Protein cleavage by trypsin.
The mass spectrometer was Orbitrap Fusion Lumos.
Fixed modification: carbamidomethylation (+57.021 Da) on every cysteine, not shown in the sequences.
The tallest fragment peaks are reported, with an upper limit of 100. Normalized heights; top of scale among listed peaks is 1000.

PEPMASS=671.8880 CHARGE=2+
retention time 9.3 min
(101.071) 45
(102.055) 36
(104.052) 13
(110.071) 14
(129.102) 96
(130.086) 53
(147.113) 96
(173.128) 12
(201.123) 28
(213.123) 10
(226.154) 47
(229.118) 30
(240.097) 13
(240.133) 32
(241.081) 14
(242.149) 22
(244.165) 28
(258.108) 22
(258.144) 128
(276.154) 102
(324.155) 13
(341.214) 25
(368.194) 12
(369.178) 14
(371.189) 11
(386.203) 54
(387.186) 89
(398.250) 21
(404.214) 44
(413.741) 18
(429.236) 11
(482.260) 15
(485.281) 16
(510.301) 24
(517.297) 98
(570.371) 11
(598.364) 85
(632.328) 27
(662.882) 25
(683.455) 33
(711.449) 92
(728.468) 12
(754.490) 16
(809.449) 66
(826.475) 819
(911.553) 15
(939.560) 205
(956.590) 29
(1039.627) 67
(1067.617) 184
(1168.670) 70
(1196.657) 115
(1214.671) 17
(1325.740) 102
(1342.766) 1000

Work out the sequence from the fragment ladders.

Precursor neutral mass is 1341.761 Da (m/z 671.8880, charge state 2+).

y series, C-terminal residue first, counted from water plus a proton (19.018):
y1 147.113: +128.095 = K
y2 276.154: +129.041 = E
y3 404.214: +128.060 = Q
y4 517.297: +113.083 = L/I
y5 632.328: +115.031 = D
Gap between the last y ion and the whole peptide (MH+): 710.44 = a gap of unknown composition

From the N-terminus, the b series, with one proton (1.007) as its origin:
b(n) 398.250: +397.243 = a gap of unknown composition
b(n) 485.281: +87.031 = S
b(n) 598.364: +113.083 = L/I
b(n) 711.449: +113.085 = L/I
b(n) 826.475: +115.026 = D
b(n) 939.560: +113.085 = L/I
b(n) 1067.617: +128.057 = Q
b(n) 1196.657: +129.040 = E
Difference between MH+ less water and the last b ion: 128.10 = K

These steps get as far as [397.243]SLLDLQEK, leaving the gaps open. Mass does not tell L from I, so L stands for either.

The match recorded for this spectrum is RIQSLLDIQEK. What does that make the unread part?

397.243 = RIQ (calculated 397.244)
Whole peptide: calculated 1341.762 Da, measured 1341.761.

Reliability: almost certain, 99%
Peak assignments:
- 101.07: immonium Q
- 102.06: immonium E
- 129.10: y1-18
- 130.09: y1-17
- 147.11: y1
- 173.13: int. SL-28
- 201.12: int. SL
- 229.12: int. LD
- 240.10: int. QE-18
- 242.15: int. IQ
- 258.11: int. QE
- 258.14: y2-18
- 276.15: y2
- 371.19: int. IQE
- 386.20: y3-18
- 387.19: y3-17
- 398.25: b3
- 404.21: y3
- 413.74: b7(2+)
- 429.24: int. SLLD
- 485.28: b4
- 517.30: y4
- 570.37: a5
- 598.36: b5
- 632.33: y5
- 662.88: p-18(2+)
- 683.46: a6
- 711.45: b6
- 809.45: b7-17
- 826.48: b7
- 939.56: b8
- 1039.63: a9
- 1067.62: b9
- 1168.67: a10
- 1196.66: b10
- 1342.77: p